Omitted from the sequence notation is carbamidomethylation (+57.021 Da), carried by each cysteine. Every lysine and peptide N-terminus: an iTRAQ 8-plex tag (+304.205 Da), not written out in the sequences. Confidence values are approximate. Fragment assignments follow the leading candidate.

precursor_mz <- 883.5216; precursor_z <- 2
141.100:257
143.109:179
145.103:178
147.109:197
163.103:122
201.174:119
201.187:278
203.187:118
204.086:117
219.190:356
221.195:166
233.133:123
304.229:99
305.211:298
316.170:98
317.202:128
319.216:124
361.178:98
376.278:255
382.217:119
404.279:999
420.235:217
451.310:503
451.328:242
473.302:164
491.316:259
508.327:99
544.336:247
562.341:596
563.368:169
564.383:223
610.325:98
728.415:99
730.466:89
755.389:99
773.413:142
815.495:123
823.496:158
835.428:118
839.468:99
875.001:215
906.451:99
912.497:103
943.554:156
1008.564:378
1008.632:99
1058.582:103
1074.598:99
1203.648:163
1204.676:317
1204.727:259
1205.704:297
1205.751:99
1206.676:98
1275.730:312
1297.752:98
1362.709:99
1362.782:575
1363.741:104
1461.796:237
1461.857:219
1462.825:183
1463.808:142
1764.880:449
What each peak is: y1+ +K = 451.310, y4+ +MQL = 823.496, y6+ +GQ = 1008.564, y8+ +PV = 1204.676, y9+ +A = 1275.730, y10+ +S = 1362.782, b1+ +V = 404.279, b2+ +S = 491.316, b3+ +A = 562.341, b6+ +PVG = 815.495, b7+ +Q = 943.554, b8+ +M = 1074.598, b2-H2O+ = 473.302, b3-H2O+ = 544.336, a1+ = 376.278, prec-NH3++ = 875.001, tag ion = 305.211
Best candidate: VSAPVGQMQLK
Match probability: 99%
Formula: C64[13C]14H136N20[15N]2O21S; Error: -5.4 ppm; Precursor neutral mass: 1765.029 Da; Residues the ladder does not order: P4-V5, Q9-L10

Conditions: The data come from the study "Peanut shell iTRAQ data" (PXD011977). Origin (species): Arachis hypogaea. Protease used: trypsin. Measurements were performed with TripleTOF 5600 as the instrument.